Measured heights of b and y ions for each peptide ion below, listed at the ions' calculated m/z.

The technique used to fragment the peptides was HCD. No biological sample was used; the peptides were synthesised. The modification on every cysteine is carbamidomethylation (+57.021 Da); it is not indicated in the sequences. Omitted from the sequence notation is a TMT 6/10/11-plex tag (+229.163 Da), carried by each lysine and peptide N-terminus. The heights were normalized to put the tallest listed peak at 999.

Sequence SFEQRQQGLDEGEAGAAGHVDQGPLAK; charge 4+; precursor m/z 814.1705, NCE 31
376.276   500 y1 | 657.450   749 y4 | 709.865   500 b10++ | 714.471   749 y5 |
733.352   999 b19+++ | 766.375   500 b20+++ | 793.070   250 y22+++ | 804.717   999 b21+++ |
842.530   500 y6 | 847.404   999 b22+++ | 866.411   749 b23+++ | 867.418   500 b13++ |
957.557   749 y7 | 966.966   250 b16++ | 1002.485   250 b17++ | 1030.995   999 b18++ |
1056.625   250 y8

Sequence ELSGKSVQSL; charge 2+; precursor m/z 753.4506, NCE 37
132.102   60 y1 | 219.134   50 y2 | 347.193   50 y3 | 359.213   899 b1 |
472.297   340 b2 | 487.308   260 b5++ | 530.824   569 b6++ | 559.329   210 b3 |
580.358   669 b7++ | 616.350   70 b4 | 644.387   999 b8++ | 687.903   370 b9++ |
890.551   40 y6 | 947.572   120 y7 | 973.608   50 b5 | 1034.604   200 y8 |
1060.640   40 b6 | 1147.688   170 y9 | 1159.709   30 b7

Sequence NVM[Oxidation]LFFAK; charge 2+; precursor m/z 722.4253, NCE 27
344.213   899 b1 | 376.276   759 y1 | 443.282   999 b2 | 447.313   579 y2 |
590.317   460 b3 | 594.381   749 y3 | 703.401   519 b4 | 741.450   899 y4 |
850.469   380 b5 | 854.534   440 y5 | 997.538   290 b6 | 1001.569   420 y6 |
1068.575   240 b7 | 1100.638   210 y7

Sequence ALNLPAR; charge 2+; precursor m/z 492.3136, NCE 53
175.119   969 y1 | 246.156   30 y2 | 301.207   739 b1 | 342.214   10 y6++ |
343.209   240 y3 | 414.291   659 b2 | 456.293   70 y4 | 528.334   999 b3 |
570.336   40 y5 | 641.418   70 b4 | 683.420   30 y6

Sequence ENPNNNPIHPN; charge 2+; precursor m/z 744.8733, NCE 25
230.114   220 y2 | 359.213   30 b1 | 367.172   150 y3 | 473.256   40 b2 |
577.309   50 y5 | 630.320   999 b9++ | 678.847   40 b10++ | 798.394   20 b5 |
912.437   100 b6 | 1016.491   10 y9 | 1122.574   180 b8 | 1259.633   70 b9

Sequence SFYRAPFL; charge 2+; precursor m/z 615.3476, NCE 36
132.102   35 y1 | 279.170   188 y2 | 317.202   212 b1 | 376.223   400 y3 |
392.221   999 b4++ | 427.740   165 b5++ | 447.260   153 y4 | 464.271   341 b2 |
476.266   82 b6++ | 549.800   223 b7++ | 603.361   71 y5 | 627.334   270 b3 |
783.435   47 b4 | 913.493   153 y7

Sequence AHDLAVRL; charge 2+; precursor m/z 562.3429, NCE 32
132.102   60 y1 | 288.203   30 y2 | 301.207   210 b1 | 333.692   100 b4++ |
369.211   290 b5++ | 412.243   50 y7++ | 418.745   40 b6++ | 438.266   80 b2 |
458.309   180 y4 | 496.796   320 b7++ | 553.293   999 b3 | 571.393   859 y5 |
666.377   70 b4 | 686.420   100 y6 | 737.414   150 b5 | 823.478   200 y7 |
836.483   140 b6

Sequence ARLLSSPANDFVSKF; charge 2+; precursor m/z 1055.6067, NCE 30
301.207   40 b1 | 457.308   120 b2 | 523.344   230 y2 | 610.376   509 y3 |
627.854   110 b10++ | 683.477   60 b4 | 701.388   90 b11++ | 709.445   190 y4 |
750.922   40 b12++ | 770.509   60 b5 | 856.513   939 y5 | 857.541   350 b6 |
905.507   40 y14++ | 971.540   80 y6 | 973.067   999 b14++ | 1085.583   80 y7 |
1139.673   90 b9 | 1253.673   230 y9 | 1254.700   919 b10 | 1340.705   70 y10 |
1401.769   50 b11 | 1427.737   40 y11 | 1500.837   140 b12 | 1587.869   60 b13 |
1653.905   60 y13

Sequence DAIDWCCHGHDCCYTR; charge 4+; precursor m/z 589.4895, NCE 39
175.119   240 y1 | 276.167   80 y2 | 345.197   240 b1 | 416.234   839 b2 |
439.230   130 y3 | 506.192   50 y7++ | 509.178   20 y11+++ | 529.318   320 b3 |
534.703   100 y8++ | 599.261   130 y4 | 603.232   190 y9++ | 644.345   999 b4 |
683.248   90 y10++ | 759.291   250 y5 | 763.263   170 y11++ | 798.830   20 b11++ |
830.425   60 b5 | 856.303   50 y12++ | 874.318   190 y6 | 913.816   40 y13++ |
1011.377   90 y7 | 1068.399   230 y8 | 1205.458   30 y9

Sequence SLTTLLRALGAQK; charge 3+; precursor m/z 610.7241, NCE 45
317.202   340 b1 | 376.276   470 y1 | 430.286   170 b2 | 504.334   170 y2 |
507.829   70 b7++ | 531.334   210 b3 | 575.371   140 y3 | 599.890   40 b9++ |
628.400   40 b10++ | 632.393   999 y4 | 663.919   40 b11++ | 700.943   40 y11++ |
745.477   659 y5 | 757.485   40 y12++ | 816.514   220 y6 | 858.550   110 b6

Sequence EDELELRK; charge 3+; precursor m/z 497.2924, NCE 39
266.692   20 y2++ | 323.234   999 y3++ | 359.213   80 b1 | 376.276   350 y1 |
387.755   10 y4++ | 444.297   240 y5++ | 474.240   370 b2 | 508.819   310 y6++ |
557.801   80 b7++ | 566.332   140 y7++ | 603.282   500 b3 | 645.461   10 y3 |
716.366   220 b4 | 845.409   260 b5 | 958.493   20 b6